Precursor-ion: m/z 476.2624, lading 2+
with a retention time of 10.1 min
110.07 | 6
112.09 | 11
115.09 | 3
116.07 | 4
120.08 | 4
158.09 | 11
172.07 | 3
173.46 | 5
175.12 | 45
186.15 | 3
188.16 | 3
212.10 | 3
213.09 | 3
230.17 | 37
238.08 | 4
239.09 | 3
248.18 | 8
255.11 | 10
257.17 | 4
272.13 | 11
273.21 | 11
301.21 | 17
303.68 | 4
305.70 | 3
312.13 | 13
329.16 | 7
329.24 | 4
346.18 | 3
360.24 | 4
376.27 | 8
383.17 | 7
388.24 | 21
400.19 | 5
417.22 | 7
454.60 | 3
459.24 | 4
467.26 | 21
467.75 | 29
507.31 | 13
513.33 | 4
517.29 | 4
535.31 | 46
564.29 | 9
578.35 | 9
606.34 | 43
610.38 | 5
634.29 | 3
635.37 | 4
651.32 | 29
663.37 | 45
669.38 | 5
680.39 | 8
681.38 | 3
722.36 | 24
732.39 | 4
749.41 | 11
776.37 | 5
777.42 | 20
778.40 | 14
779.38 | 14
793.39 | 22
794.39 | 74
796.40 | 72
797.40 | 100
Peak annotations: {"112.09": "imm R-NH3", "120.08": "imm F", "158.09": "y1-NH3", "172.07": "internal GN", "175.12": "y1", "230.17": "cleaved tag", "272.13": "y2-NH3", "273.21": "a1", "301.21": "b1", "329.16": "y3-NH3", "346.18": "y3", "360.24": "a2", "388.24": "b2", "400.19": "y4-NH3", "417.22": "y4", "467.26": "prec-H2O^2+", "467.75": "prec-NH3^2+", "507.31": "a3", "517.29": "b3-H2O", "535.31": "b3", "564.29": "y5", "578.35": "a4", "606.34": "b4", "634.29": "y6-NH3", "635.37": "a5", "651.32": "y6", "663.37": "b5"}
Proposed peptides:
* [+229.1629]-ASFAGNR	99%
Chemical formula: C38[13C]4H67N12[15N]O12
Theoretical neutral mass: 950.5137 Da
Mass error: -3.6 ppm
Bonds covered: 6 of 6
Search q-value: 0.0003
Protein: Dipeptidyl peptidase 3 (CTHT_0009590, G0S0D1)
Position in protein: 43-49
Order not shown by the fragments: none

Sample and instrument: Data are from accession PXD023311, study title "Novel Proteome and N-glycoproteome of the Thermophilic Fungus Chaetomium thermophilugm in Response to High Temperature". In terms of species, the sample is from Thermochaetoides thermophila. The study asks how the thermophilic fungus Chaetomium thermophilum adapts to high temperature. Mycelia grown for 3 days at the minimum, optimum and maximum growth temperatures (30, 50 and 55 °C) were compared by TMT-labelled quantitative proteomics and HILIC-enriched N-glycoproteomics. Recorded for this sample: strain: CGMCC 3.17990; material: mycelium; medium: CCM medium; time: 3 days growth; temperature: 30, 50 and 55 °C mixed in one TMT set; fraction: 18. Digested with trypsin. Fragmentation was carried out by HCD, with Q Exactive Plus as the instrument.